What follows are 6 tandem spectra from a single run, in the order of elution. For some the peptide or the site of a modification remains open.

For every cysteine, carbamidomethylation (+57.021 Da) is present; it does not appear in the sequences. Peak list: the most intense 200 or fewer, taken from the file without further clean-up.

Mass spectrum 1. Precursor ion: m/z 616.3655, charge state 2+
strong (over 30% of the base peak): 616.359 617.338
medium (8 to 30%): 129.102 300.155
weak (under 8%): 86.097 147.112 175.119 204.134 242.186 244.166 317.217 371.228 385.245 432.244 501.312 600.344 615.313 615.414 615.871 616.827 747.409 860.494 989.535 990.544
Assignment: LKEIFPAREK with an M+1 precursor (99%)
Mods: none
Molecular formula: C57H95N15O15
Theoretical neutral mass: 1229.7132 Da
Ion assignments:
86.097 → imm L/I
129.102 → y1-H2O
147.112 → y1
242.186 → b2
371.228 → b3
600.344 → y5
747.409 → y6
860.494 → y7
989.535 → y8
990.544 → y8 13C

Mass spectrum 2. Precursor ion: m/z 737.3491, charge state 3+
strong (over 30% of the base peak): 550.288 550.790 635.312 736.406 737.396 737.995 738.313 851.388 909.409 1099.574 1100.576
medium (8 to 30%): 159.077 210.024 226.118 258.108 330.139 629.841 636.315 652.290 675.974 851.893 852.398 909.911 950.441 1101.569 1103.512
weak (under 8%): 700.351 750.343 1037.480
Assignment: SAGNPSTAQVTGTSVTDPEAYR with an M+1 precursor (90%)
Mods: none
Molecular formula: C91H145N27O37
Theoretical neutral mass: 2208.0295 Da
Ion assignments:
159.077 → b2
330.139 → b4
635.312 → y5
636.315 → y5 13C
750.343 → y6
851.388 → y7
852.398 → y7 13C
950.441 → y8
1037.480 → y9

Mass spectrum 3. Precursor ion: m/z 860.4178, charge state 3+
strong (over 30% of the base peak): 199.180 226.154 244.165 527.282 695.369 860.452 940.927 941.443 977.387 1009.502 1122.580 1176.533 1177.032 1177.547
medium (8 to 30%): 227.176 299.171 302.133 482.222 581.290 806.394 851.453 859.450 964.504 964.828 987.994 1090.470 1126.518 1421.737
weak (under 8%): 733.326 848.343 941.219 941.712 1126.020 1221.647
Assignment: LLTGAELPEHQAEVIEDQDWER with an M+1 precursor (90%)
Mods: none
Molecular formula: C112H172N30O40
Theoretical neutral mass: 2577.2347 Da
Ion assignments:
199.180 → a2
227.176 → b2
733.326 → y5
848.343 → y6
940.927 → y15²⁺
977.387 → y7
1090.470 → y8
1126.020 → y19²⁺
1126.518 → y19²⁺ 13C
1176.533 → y20²⁺
1177.032 → y20²⁺ 13C

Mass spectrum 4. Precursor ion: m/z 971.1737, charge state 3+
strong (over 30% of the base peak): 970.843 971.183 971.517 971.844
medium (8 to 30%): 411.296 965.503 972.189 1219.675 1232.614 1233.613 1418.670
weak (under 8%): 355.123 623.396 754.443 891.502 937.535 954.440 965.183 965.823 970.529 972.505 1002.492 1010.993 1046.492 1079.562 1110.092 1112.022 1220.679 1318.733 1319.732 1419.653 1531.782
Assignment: ASYGADKMNVATLGNVVSQLHMHVIVR with an M+1 precursor (55%)
Ion assignments:
623.396 → y5
754.443 → y6
891.502 → y7
937.535 → y17²⁺
965.183 → precursor-NH3³⁺
970.843 → precursor³⁺
971.183 → precursor³⁺ 13C
971.517 → precursor³⁺ 13C2
971.844 → precursor³⁺ 13C3
1219.675 → y10
1220.679 → y10 13C
1318.733 → y11
1319.732 → y11 13C

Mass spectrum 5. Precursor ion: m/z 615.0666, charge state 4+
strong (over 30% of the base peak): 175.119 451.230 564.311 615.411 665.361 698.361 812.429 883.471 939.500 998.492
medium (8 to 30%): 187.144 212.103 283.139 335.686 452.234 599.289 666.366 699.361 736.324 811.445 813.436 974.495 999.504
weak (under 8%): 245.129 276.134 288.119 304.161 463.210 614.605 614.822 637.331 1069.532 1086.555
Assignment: LYHGQVIAGFAGATADAFTLFER with an M+2 precursor (99%)
Mods: none
Molecular formula: C114H167N29O32
Theoretical neutral mass: 2454.2332 Da
Ion assignments:
175.119 → y1
276.134 → int(AGF)
288.119 → int(TAD)
304.161 → y2
451.230 → y3
452.234 → y3 13C
564.311 → y4
599.289 → b5
665.361 → y5
666.366 → y5 13C
698.361 → b6
699.361 → b6 13C
811.445 → b7
812.429 → y6
813.436 → y6 13C
883.471 → y7
939.500 → b9
998.492 → y8
1069.532 → y9

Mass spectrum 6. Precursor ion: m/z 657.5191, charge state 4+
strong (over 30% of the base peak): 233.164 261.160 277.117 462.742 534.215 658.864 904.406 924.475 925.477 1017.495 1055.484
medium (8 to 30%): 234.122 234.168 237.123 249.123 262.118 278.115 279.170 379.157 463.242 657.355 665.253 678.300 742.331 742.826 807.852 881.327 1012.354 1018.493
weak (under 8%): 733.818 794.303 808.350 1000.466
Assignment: RMDMMESMMQMMMDRMPSAASK with an M+1 precursor (90%)
Mods: none
Molecular formula: C101H176N30O33S9
Theoretical neutral mass: 2625.0502 Da
Ion assignments:
534.215 → b4
665.253 → b5
678.300 → y12²⁺
733.818 → y13-NH3²⁺
742.331 → y13²⁺
742.826 → y13²⁺ 13C
794.303 → b6
807.852 → y14²⁺
808.350 → y14²⁺ 13C
881.327 → b7
1012.354 → b8

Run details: Taxon: Pseudomonas putida KT2440. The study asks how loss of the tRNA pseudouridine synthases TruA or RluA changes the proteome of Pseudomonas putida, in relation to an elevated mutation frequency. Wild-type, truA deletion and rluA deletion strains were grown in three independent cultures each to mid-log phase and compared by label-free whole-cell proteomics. The sample: strain: PaW85 (KT2440 isogenic); material: whole cells; genotype: wild type; medium: M9 glucose + casamino acids; time: mid-log phase. Digestion enzyme: trypsin. Instrument used: LTQ Orbitrap XL.